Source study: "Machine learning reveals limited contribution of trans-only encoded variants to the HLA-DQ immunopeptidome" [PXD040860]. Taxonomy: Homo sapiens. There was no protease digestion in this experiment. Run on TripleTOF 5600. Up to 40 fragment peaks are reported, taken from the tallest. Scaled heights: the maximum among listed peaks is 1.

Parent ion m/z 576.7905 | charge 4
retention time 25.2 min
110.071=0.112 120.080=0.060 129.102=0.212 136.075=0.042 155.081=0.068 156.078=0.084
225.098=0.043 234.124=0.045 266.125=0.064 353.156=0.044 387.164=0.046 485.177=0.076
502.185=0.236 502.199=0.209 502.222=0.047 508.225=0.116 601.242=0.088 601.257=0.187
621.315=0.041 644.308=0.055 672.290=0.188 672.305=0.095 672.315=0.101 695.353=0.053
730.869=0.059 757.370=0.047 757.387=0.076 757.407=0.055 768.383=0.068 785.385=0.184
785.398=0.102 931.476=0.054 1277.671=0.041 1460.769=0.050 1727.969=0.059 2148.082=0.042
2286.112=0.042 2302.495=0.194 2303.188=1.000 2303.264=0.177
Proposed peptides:
1. DRDDVALKNFAKYFLHQSH | firm, 99%
Formula: C104H154N30O30
Monoisotopic mass: 2303.1447 Da
Error: -5.1 ppm
Share of listed intensity explained: 38%
Bond coverage: 11 of 18
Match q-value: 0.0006
Observed mass: 2303.133 Da
Order taken from the database: D1-D3, K8-N9, F10-K12, H16-S18
Fragment annotation:
110.071=0.112(imm. H) 120.080=0.060(imm. F) 129.102=0.212(?) 136.075=0.042(imm. Y) 155.081=0.068(?) 156.078=0.084(y1)
225.098=0.043(y2-18) 234.124=0.045(?) 266.125=0.064(?) 353.156=0.044(y3-18) 387.164=0.046(b3) 485.177=0.076(b4-17)
502.185=0.236(b4) 502.199=0.209(?) 502.222=0.047(?) 508.225=0.116(y4) 601.242=0.088(?) 601.257=0.187(b5)
621.315=0.041(y5) 644.308=0.055(a6) 672.290=0.188(b6) 672.305=0.095(?) 672.315=0.101(?) 695.353=0.053(?)
730.869=0.059(?) 757.370=0.047(?) 757.387=0.076(a7) 757.407=0.055(?) 768.383=0.068(y6) 785.385=0.184(b7)
785.398=0.102(?) 931.476=0.054(y7) 1277.671=0.041(y10) 1460.769=0.050(?) 1727.969=0.059(?) 2148.082=0.042(?)
2286.112=0.042(?) 2302.495=0.194(?) 2303.188=1.000(?) 2303.264=0.177(?)